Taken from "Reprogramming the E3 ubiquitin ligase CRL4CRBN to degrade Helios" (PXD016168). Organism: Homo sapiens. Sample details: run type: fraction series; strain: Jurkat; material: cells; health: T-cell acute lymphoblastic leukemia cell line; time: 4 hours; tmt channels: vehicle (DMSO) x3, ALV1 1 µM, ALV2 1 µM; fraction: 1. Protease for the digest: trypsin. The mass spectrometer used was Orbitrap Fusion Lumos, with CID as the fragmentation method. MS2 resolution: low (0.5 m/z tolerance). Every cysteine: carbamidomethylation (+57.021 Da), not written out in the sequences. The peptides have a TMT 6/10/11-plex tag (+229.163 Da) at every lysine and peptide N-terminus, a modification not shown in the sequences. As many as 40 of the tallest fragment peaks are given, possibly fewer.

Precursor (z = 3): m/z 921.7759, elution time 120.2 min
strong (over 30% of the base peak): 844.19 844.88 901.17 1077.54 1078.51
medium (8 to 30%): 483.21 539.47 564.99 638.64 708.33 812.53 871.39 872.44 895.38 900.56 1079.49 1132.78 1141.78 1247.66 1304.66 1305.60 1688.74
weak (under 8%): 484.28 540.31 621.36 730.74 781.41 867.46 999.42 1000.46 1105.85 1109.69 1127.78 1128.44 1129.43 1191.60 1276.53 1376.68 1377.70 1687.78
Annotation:
| m/z | ion |
|---|---|
| 483.21 | y4 |
| 867.46 | y7 +CSH |
| 1077.54 | y9 +PL |
| 539.47 | y9 2+ |
| 1304.66 | y11 +NL |
| 621.36 | b3 +DEF |
| 708.33 | b4 +S |
| 871.39 | b5 +Y |
| 999.42 | b6 +Q |
| 1128.44 | b7 +E |
| 564.99 | b7 2+ |
| 844.19 | b12 2+ |
| 484.28 | y4 isotope |
| 1129.43 | b7 isotope |
| 1305.60 | y11 isotope |
Best candidate: DEFSYQEM[+15.9949]IANLPLCSHPNPR
ID confidence: fairly high
Modifications: oxidation on M8; Formula: C117[13C]4H184N31[15N]O38S2; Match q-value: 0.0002; Protein's organism: Homo sapiens; Measured neutral mass: 2762.306 Da